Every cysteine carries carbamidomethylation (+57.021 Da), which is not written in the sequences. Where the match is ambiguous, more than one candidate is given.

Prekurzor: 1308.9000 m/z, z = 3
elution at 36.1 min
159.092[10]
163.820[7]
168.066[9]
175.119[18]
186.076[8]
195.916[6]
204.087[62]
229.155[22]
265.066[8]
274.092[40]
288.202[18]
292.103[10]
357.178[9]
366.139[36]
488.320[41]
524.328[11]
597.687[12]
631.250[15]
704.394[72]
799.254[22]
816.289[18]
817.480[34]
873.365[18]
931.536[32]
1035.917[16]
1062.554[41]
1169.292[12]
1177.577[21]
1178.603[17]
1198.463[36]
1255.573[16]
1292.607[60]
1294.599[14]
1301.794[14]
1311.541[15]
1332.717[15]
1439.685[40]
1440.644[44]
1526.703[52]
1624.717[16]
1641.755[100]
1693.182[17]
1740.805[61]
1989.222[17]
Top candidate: DNGPDGMEPEGVIESNWNEIVDSFDDMNLSESLLR at M+1 30% or DNGPDGMEPEGVIESN[Deamidated]WNEIVDSFDDMNLSESLLR 30% or DNGPDGMEPEGVIESNWN[Deamidated]EIVDSFDDMNLSESLLR 25%
Protein: Eukaryotic initiation factor 4A-I (EIF4A1, P60842)
Position in protein: 11-45
Neutral mass: 3923.678 Da (M+1 peak)
Labelled peaks, assuming the first: 1641.755 -> y14, 704.394 -> y6, 1740.805 -> y15, 1292.607 -> y11, 1526.703 -> y13, 1062.554 -> y9, 488.320 -> y4, 1439.685 -> y12, 366.139 -> b4-H2O, 1198.463 -> b12, 817.480 -> y7, 931.536 -> y8, 799.254 -> b8-NH3, 1177.577 -> y10, 175.119 -> y1, 288.202 -> y2, 816.289 -> b8, 1624.717 -> y14-NH3, 1311.541 -> b13, 159.092 -> W immonium, 357.178 -> int NEI

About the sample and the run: Sample from Homo sapiens. The protease used was trypsin. MS/MS fragmentation: HCD.